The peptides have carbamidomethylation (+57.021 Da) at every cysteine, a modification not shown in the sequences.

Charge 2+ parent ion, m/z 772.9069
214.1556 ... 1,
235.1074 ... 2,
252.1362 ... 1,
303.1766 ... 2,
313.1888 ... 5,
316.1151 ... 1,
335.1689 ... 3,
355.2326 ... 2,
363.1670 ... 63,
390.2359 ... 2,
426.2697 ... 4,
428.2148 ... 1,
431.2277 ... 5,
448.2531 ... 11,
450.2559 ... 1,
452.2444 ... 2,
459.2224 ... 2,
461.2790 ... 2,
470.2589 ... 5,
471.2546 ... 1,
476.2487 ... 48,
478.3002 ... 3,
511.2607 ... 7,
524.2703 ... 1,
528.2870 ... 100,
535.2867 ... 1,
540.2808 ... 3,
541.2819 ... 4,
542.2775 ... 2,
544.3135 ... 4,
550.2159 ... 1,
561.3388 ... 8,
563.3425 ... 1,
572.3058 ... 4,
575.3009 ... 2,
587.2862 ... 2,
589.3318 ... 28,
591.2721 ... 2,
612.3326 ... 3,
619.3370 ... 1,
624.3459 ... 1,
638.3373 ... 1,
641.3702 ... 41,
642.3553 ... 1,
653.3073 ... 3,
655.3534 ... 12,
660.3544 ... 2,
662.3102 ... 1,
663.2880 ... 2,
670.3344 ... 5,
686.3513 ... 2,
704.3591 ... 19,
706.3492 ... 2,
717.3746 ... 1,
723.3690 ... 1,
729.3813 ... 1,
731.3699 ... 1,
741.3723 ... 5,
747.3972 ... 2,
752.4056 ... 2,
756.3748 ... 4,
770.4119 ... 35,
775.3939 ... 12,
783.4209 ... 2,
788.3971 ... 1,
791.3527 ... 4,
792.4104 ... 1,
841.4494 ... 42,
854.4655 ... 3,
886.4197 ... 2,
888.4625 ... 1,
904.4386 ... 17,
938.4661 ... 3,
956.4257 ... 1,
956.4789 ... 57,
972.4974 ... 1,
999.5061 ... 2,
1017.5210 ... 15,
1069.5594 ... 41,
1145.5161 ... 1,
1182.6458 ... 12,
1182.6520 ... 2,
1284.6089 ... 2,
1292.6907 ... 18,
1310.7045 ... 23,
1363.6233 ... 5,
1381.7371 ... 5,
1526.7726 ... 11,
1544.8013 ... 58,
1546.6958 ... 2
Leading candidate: YAQILDAELPQQR
How sure: high
Modified residues: none
Molecular formula: C68H109N19O22
Precursor error: -0.1 ppm
Intensity explained: 85%
Bond coverage: 10 of 12
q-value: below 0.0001
Protein match: Cell division protein FtsA (ftsA, B2ULV3)
Protein's organism: Akkermansia muciniphila
Peaks accounted for: 235.11: b2 | 303.18: y2 | 313.19: int(AQI) | 316.12: int(DAE) | 335.17: a3 | 355.23: int(QIL) | 363.17: b3 | 426.27: int(AQIL) | 448.25: a4 | 459.22: b4-NH3 | 470.26: int(QILD) | 476.25: b4 | 511.26: y4-NH3 | 528.29: y4 | 535.29: y9 2+ | 561.34: a5 | 572.31: b5-NH3 | 589.33: b5 | 624.35: y5-NH3 | 641.37: y5 | 686.35: b6-H2O | 704.36: b6 | 747.40: a7 | 752.41: y6-H2O | 770.41: y6 | 775.39: b7 | 841.45: y7 | 886.42: b8-H2O | 904.44: b8 | 938.47: y8-H2O | 956.48: y8 | 999.51: b9-H2O | 1017.52: b9 | 1069.56: y9 | 1182.65: y10 | 1292.69: y11-H2O | 1310.70: y11 | 1381.74: y12 | 1544.80: precursor

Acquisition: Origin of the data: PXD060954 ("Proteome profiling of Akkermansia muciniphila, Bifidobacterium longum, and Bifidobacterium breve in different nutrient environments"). organism=Akkermansia muciniphila ATCC BAA-835. For digestion, trypsin was used. Acquired on timsTOF Pro.